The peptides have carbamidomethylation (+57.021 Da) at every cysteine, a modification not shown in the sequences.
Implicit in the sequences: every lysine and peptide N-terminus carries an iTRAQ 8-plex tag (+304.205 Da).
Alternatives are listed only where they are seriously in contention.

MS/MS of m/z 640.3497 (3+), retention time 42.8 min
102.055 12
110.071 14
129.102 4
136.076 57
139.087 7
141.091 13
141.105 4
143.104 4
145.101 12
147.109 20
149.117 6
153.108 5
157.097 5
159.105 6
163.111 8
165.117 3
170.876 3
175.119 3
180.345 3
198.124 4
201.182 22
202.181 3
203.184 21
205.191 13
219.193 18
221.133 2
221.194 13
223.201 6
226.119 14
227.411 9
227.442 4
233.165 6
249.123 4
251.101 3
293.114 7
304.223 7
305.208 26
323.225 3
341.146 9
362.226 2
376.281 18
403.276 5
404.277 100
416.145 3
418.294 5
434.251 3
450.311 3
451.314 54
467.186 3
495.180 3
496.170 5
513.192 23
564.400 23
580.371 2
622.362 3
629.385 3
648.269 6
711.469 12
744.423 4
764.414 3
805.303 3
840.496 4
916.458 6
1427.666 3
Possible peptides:
#1 VPQDGDYEFLK	high, 99%
Mods: only the fixed ones
Molecular formula: C74[13C]14H135N19[15N]2O26
Theoretical neutral mass: 1918.0298 Da
Precursor error: -1.3 ppm
Bonds covered: 6 of 10
Observed mass: 1918.027 Da
Residues whose order the peaks leave open: P2-Q3, D4-D6, Y7-E8
Labelled peaks:
- b1, 404.277
- immonium Y, 136.076
- y1, 451.314
- cleaved tag, 305.208
- y2, 564.400
- int. PQDGD, 513.192
- a1, 376.281
- y3, 711.469
- immonium E, 102.055
- b6, 916.458
- b3, 629.385

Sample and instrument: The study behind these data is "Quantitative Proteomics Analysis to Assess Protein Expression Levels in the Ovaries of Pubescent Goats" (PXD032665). The material is from Capra hircus. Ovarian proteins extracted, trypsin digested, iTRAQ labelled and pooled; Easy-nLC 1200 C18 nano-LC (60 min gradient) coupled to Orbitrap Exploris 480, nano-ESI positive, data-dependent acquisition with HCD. Recorded for this sample: strain: Anhui white goat; material: ovary; itraq mix: prepubertal and pubertal ovaries. Proteins were proteolysed with trypsin.